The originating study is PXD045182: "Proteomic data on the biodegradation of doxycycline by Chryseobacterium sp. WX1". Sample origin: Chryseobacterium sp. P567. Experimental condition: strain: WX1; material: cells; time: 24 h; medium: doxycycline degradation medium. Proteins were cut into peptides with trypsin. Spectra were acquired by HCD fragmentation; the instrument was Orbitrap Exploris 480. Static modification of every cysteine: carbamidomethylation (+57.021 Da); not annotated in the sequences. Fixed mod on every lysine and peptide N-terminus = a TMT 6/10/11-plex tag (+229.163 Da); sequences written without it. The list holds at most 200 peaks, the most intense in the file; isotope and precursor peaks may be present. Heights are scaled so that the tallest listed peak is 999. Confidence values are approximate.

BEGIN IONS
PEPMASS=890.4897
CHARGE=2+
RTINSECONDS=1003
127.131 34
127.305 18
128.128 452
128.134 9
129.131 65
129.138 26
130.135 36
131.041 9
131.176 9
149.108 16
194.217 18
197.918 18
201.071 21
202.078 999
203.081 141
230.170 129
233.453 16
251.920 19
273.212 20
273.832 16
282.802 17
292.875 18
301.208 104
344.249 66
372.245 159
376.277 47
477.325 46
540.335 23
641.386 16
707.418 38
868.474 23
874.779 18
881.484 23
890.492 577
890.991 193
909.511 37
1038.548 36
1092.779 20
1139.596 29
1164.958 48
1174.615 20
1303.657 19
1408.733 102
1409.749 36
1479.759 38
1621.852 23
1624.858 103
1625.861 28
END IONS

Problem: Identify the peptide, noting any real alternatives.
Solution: AAPATTETTTETK
How sure: 99%

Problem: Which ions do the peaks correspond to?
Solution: 890.492 = precursor 2+, 128.128 = reporter, 890.991 = precursor 2+ M+1, 372.245 = b2, 230.170 = whole tag, 301.208 = b1, 1408.733 = y11, 344.249 = a2, 129.131 = reporter, 376.277 = y1, 477.325 = y2, 1479.759 = y12, 707.418 = y4, 909.511 = y6, 1038.548 = y7, 130.135 = reporter, 127.131 = reporter, 1139.596 = y8, 129.138 = reporter, 540.335 = b4, 881.484 = precursor-H2O 2+, 273.212 = a1, 1174.615 = b10, 1303.657 = b11, 641.386 = b5, 128.134 = reporter

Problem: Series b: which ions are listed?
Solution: b1, b2, b4, b5, b10 and b11.

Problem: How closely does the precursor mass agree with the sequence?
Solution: Theoretical m/z = 890.4907, thus error = -1.1 ppm.